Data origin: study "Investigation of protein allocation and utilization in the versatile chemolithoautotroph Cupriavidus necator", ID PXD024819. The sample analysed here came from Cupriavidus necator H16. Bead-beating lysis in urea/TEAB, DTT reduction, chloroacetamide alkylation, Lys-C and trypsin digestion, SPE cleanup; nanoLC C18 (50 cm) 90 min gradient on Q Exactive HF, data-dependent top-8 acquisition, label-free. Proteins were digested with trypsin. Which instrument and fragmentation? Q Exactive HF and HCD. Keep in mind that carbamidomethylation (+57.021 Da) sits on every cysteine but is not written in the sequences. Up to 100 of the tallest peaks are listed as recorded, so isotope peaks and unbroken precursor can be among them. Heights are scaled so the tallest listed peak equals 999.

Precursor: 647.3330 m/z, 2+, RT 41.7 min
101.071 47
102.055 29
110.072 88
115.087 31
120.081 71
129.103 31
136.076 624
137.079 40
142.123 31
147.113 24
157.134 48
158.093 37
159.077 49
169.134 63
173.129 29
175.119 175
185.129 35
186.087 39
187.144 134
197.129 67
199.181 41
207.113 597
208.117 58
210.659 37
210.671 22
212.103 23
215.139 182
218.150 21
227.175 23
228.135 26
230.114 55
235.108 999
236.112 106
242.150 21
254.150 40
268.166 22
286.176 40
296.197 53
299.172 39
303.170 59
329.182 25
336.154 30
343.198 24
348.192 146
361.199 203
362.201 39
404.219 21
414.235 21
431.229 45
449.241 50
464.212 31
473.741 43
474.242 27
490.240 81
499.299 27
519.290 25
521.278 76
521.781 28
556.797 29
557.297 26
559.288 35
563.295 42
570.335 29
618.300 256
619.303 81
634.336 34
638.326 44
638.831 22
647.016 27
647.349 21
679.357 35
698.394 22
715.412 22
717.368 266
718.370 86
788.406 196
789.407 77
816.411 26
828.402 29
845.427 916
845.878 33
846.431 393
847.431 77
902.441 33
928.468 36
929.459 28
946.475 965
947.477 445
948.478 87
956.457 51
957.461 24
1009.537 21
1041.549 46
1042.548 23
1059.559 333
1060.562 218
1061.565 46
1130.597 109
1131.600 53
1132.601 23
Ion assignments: 175.12 -> y1 +R | 361.20 -> y2 +W | 490.24 -> y3 +E | 618.30 -> y4 +Q | 717.37 -> y5 +V | 788.41 -> y6 +A | 845.43 -> y7 +G | 946.48 -> y8 +T | 473.74 -> y8²⁺ | 1059.56 -> y9 +L | 1130.60 -> y10 +A | 235.11 -> b2 +YA | 348.19 -> b3 +L | 449.24 -> b4 +T | 158.09 -> y1-NH3 | 828.40 -> y7-NH3 | 928.47 -> y8-H2O | 1041.55 -> y9-H2O | 521.28 -> y9-H2O²⁺ | 556.80 -> y10-H2O²⁺ | 431.23 -> b4-H2O | 559.29 -> b6-H2O | 207.11 -> a2 | 638.33 -> precursor-H2O²⁺ | 157.13 -> int. AL-CO | 159.08 -> int. TG | 185.13 -> int. AL | 187.14 -> int. LT-CO | 197.13 -> int. LT-H2O | 212.10 -> int. TGA-H2O | 215.14 -> int. LT | 228.14 -> int. VQ | 230.11 -> int. TGA | 268.17 -> int. ALT-H2O | 286.18 -> int. ALT | 299.17 -> int. AVQ | 329.18 -> int. TGAV | 343.20 -> int. ALTG | 101.07 -> imm Q | 102.06 -> imm E | 136.08 -> imm Y | 137.08 -> imm Y M+1 | 208.12 -> a2 M+1 | 236.11 -> b2 M+1 | 362.20 -> y2 M+1 | 474.24 -> y8²⁺ M+1 | 521.78 -> y9-H2O²⁺ M+1 | 557.30 -> y10-H2O²⁺ M+1 | 619.30 -> y4 M+1 | 638.83 -> precursor-H2O²⁺ M+1 | 718.37 -> y5 M+1 | 789.41 -> y6 M+1 | 846.43 -> y7 M+1 | 847.43 -> y7 M+2 | 947.48 -> y8 M+1 | 948.48 -> y8 M+2 | 1042.55 -> y9-H2O M+1 | 1060.56 -> y9 M+1 | 1061.57 -> y9 M+2 | 1131.60 -> y10 M+1 | 1132.60 -> y10 M+2
Interpretation: YALTGAVQEWR
Estimated confidence: 99%
PTMs: none | Cleavages seen: 10 of 10 | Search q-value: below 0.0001 | Measured neutral mass: 1292.651 Da | Residues the ladder does not order: none